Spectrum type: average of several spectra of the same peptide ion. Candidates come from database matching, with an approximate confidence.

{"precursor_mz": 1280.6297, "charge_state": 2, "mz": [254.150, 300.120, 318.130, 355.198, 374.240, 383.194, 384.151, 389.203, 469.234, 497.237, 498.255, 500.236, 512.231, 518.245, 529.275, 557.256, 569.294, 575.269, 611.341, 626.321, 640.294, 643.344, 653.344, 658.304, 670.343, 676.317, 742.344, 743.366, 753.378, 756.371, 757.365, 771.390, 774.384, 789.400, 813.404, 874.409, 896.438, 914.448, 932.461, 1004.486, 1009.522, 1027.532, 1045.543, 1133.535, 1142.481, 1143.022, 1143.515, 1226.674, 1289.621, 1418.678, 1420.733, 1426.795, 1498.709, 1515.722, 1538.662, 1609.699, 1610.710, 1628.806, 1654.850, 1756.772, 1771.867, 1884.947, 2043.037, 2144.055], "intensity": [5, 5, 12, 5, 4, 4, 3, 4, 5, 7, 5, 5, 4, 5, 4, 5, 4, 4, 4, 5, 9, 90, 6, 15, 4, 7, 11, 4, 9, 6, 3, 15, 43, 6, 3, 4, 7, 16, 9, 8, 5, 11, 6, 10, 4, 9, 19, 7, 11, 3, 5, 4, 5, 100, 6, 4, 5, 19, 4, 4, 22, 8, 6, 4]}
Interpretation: TTDVTGTIE(me)LPEGVEMVMPGDNIK
Match confidence: 0.99
PTMs: methylation on E9
Formula: C109H182N26O40S2
Monoisotopic mass: 2559.2448 Da
Explained intensity: 72%
Ion assignments: 374.24 [y3 +NIK] | 643.34 [y6 +PGD] | 774.38 [y7 +M] | 1004.49 [y9 +MV] | 1133.54 [y10 +E] | 1289.62 [y12 +GV] | 1418.68 [y13 +E] | 1515.72 [y14 +P] | 1628.81 [y15 +L] | 1771.87 [y16 +E(me)] | 1884.95 [y17 +I] | 2144.06 [y20 +TGT] | 318.13 [b3 +TTD] | 518.25 [b5 +VT] | 575.27 [b6 +G] | 676.32 [b7 +T] | 789.40 [b8 +I] | 932.46 [b9 +E(me)] | 1045.54 [b10 +L] | 626.32 [y6-NH3] | 756.37 [y7-H2O] | 300.12 [b3-H2O] | 500.24 [b5-H2O] | 557.26 [b6-H2O] | 658.30 [b7-H2O] | 771.39 [b8-H2O] | 914.45 [b9-H2O] | 1027.53 [b10-H2O] | 383.19 [internal PEGV] | 384.15 [internal PGDN] | 497.24 [internal PGDNI] | 512.23 [internal PEGVE] | 757.37 [y7-H2O 13C]

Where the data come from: Sample: Escherichia coli. Fragmentation method: HCD.